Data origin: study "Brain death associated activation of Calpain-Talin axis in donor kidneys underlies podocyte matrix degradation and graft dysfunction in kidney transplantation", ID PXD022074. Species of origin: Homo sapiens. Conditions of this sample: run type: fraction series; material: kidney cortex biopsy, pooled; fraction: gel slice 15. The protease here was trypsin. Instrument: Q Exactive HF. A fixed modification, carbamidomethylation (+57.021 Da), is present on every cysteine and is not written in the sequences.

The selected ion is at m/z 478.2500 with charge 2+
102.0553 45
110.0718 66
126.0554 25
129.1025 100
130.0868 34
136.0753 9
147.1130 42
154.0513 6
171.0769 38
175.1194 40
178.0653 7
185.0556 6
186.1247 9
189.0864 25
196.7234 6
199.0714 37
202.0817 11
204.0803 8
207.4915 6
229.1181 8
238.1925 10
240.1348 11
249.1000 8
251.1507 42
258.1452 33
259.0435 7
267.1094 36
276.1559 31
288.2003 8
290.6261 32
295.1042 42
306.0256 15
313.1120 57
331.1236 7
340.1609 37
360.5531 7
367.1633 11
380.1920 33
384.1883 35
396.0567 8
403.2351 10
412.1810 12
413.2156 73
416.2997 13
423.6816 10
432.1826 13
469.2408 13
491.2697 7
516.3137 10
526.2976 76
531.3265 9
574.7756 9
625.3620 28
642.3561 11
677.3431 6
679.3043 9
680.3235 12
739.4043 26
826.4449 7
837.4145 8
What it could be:
  ESNVLHEK [probable, 90%]
Mods: none; Molecular formula: C40H66N12O15; Backbone bonds with an ion: 7 of 7; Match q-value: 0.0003; Species: Homo sapiens
Fragment annotation:
102.0553,a(1)
110.0718,Imm-H
129.1025,y(1)-H2O
130.0868,y(1)-NH3
147.1130,y(1)
189.0864,a(2)
199.0714,b(2)-H2O
202.0817,internal SN
249.1000,internal HE-H2O
251.1507,internal LH
258.1452,y(2)-H2O
267.1094,internal HE
276.1559,y(2)
313.1120,b(3)-H2O
331.1236,b(3)
380.1920,internal LHE
412.1810,b(4)-H2O
413.2156,y(3)
469.2408,parent-H2O++
526.2976,y(4)
625.3620,y(5)
680.3235,b(6)
739.4043,y(6)
826.4449,y(7)